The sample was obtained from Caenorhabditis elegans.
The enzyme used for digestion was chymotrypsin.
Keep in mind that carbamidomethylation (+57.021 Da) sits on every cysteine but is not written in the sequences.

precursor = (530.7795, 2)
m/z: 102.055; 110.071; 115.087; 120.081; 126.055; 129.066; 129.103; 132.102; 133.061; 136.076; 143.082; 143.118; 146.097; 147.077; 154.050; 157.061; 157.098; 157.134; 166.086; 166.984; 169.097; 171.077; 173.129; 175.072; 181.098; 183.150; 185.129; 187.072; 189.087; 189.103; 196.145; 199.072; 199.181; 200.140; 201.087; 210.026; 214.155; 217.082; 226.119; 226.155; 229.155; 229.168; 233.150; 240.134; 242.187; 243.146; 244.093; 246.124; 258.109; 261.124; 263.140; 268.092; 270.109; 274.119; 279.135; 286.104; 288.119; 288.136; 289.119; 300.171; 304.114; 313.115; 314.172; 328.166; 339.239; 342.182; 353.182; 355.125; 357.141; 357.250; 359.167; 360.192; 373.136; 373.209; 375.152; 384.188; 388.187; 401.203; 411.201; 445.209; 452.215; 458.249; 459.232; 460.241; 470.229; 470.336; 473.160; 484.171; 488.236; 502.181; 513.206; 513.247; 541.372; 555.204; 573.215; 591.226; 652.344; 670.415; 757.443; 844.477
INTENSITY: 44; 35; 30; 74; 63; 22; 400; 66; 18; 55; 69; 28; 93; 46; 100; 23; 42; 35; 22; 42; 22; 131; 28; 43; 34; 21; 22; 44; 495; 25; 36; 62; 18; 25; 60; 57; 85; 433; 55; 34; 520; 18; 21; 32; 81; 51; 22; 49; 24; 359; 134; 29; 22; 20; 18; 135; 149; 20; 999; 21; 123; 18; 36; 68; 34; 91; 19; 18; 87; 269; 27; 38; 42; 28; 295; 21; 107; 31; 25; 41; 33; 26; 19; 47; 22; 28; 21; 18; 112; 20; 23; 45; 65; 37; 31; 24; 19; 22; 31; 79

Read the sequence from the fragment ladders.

For precursor m/z 530.7795 and charge 2+: neutral mass 1059.544 Da.

y ions in order from the C-terminus, measured from water plus a proton (19.018):
y1 132.102: +113.084 = L/I
y2 229.155: +97.053 = P
y3 357.250: +128.095 = K
y4 470.336: +113.086 = L/I
y5 541.372: +71.036 = A
y6 670.415: +129.043 = E
y7 757.443: +87.028 = S
y8 844.477: +87.034 = S
From the last y ion to the intact peptide (MH+): 216.07 = tentatively D + T, or E + S, order unknown

b series, read from the N-terminus, beginning at a proton (1.007):
b2 217.082: +216.075 = tentatively D + T, or E + S, order unknown
b3 304.114: +87.032 = S
b? 591.226: +287.112 = tentatively T + W, order unknown

What the steps support is <gap 216.075>SSEALKPL; they leave the rest open. L stands for leucine or isoleucine, which have the same mass.

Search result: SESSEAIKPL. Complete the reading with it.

SE weighs 216.075, for the gap of 216.075.
Calculated mass 1059.545 Da; observed 1059.544 Da.

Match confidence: 0.99
Ion assignments:
ion	m/z
y2	229.155
a2	189.087
b2	217.082
int(SSEA)	375.152
y3	357.250
int(SEA)	288.119
b3-H2O	286.104
b3	304.114
y8	844.477
y1	132.102
y5	541.372
b2-H2O	199.072
immonium E	102.055
b4-H2O	373.136
int(EAI)	314.172
y3-H2O	339.239
y7	757.443
b6-H2O	573.215
int(SEAI)	401.203
y4	470.336
b6	591.226
y6	670.415
int(SEA-H2O)	270.109
b5-H2O	502.181